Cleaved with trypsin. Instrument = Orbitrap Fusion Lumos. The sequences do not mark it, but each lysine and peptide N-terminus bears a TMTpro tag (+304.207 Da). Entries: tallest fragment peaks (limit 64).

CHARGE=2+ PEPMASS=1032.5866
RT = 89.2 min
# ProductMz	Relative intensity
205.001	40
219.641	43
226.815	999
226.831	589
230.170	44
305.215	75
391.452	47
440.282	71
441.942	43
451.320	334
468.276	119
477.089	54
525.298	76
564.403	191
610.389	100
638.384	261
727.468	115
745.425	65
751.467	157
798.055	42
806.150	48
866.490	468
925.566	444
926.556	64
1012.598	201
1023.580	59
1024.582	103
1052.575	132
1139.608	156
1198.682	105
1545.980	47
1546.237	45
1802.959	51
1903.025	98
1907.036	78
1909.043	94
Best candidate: YGILDWSPTYLK (prob. 0.99)
Modified residues: only the fixed ones; Chemical formula: C87[13C]14H152N16[15N]4O25; Precursor error: -0.1 ppm; Bonds covered: 10 of 11; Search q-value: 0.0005; Observed mass: 2063.159 Da; Order not fixed by the main ion series: P8-T9
Fragment annotation: 451.320 -> y1 | 564.403 -> y2 | 727.468 -> y3 | 925.566 -> y5 | 1012.598 -> y6 | 1198.682 -> y7 | 468.276 -> b1 | 525.298 -> b2 | 638.384 -> b3 | 751.467 -> b4 | 866.490 -> b5 | 1052.575 -> b6 | 1139.608 -> b7 | 440.282 -> a1 | 610.389 -> a3 | 1024.582 -> a6 | 1023.580 -> precursor-H2O²⁺ | 305.215 -> tag ion